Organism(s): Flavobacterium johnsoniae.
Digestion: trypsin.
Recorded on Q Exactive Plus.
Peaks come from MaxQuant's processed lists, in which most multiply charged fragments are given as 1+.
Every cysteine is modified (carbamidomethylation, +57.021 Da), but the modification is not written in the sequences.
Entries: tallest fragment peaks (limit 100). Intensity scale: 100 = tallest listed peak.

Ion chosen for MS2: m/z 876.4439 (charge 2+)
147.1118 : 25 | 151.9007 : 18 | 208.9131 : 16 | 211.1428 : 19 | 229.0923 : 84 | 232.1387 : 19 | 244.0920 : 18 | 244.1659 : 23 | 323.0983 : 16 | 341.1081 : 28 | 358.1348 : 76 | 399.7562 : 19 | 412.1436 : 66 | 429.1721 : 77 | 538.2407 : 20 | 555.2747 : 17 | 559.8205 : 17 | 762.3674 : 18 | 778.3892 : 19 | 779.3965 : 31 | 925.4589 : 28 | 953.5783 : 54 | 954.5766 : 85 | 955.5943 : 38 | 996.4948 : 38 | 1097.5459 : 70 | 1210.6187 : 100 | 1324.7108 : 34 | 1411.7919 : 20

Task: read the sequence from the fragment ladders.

A precursor at m/z 876.4439 with charge 2+ means a neutral mass of 1750.873 Da.

y ions: C-terminus first, starting mass water plus a proton (19.018):
y1 147.1118: +128.0940 = K
y2 244.1659: +97.0541 = P
y(n) 778.3892: +534.2233 = unidentified residues
y(n) 925.4589: +147.0697 = F
y(n) 996.4948: +71.0359 = A
y(n) 1097.5459: +101.0511 = T
y(n) 1210.6187: +113.0728 = L/I
Remainder from the last y ion to MH+: 541.26 = unidentified residues

b series, read from the N-terminus, beginning at a proton (1.007):
b2 229.0923: +228.0850 = a gap (could be M + P, or N + N, in either order)
b3 358.1348: +129.0425 = E
b4 429.1721: +71.0373 = A

b 429.1721 plus y 1210.6187 differs from the neutral mass plus two protons by 113.10 = L/I

These singly charged ions give only part of the sequence: {228.0850}EALLTAF{534.2233}PK. L = Leu or Ile.

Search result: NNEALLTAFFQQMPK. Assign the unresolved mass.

The gap of 228.0850 is NN, calculated 228.086.
The gap of 534.2233 is FQQM, calculated 534.226.
Its calculated mass is 1750.871 Da, and the precursor gives 1750.873.

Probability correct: 99%
Fragment matches: [(147.1118, "y1"), (229.0923, "b2"), (244.0920, "internal NE"), (244.1659, "y2"), (341.1081, "b3-NH3"), (358.1348, "b3"), (412.1436, "b4-NH3"), (429.1721, "b4"), (778.3892, "y6"), (925.4589, "y7"), (996.4948, "y8"), (1097.5459, "y9"), (1210.6187, "y10")]